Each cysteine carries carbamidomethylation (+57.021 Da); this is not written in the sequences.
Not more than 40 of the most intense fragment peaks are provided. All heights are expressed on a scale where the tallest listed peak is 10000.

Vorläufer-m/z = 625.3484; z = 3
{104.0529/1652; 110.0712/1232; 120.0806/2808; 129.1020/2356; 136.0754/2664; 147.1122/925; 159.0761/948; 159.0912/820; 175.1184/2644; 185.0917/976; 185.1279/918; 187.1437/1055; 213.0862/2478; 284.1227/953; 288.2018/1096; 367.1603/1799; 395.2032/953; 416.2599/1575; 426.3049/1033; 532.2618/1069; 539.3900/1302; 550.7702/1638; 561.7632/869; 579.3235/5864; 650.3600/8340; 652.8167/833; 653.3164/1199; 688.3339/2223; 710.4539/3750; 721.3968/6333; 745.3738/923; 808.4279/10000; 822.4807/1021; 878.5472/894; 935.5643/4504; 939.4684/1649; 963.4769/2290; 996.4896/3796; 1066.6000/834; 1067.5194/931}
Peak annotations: none made
Candidate sequences: no reliable match

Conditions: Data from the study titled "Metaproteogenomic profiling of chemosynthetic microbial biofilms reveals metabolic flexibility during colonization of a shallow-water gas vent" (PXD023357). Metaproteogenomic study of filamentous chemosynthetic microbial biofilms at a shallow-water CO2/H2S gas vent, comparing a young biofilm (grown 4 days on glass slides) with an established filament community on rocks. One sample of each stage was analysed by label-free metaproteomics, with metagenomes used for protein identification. Sample details: organism: microbial mat metagenome (Epsilon- and Gammaproteobacteria); material: filamentous microbial biofilm; setting: shallow-water marine gas vent, about 3 m depth; extract: total protein, Laemmli buffer and urea, in-gel trypsin digest; method: label-free nanoLC-MS/MS, C18, Q Exactive HF, data-dependent acquisition. Cleaved with trypsin.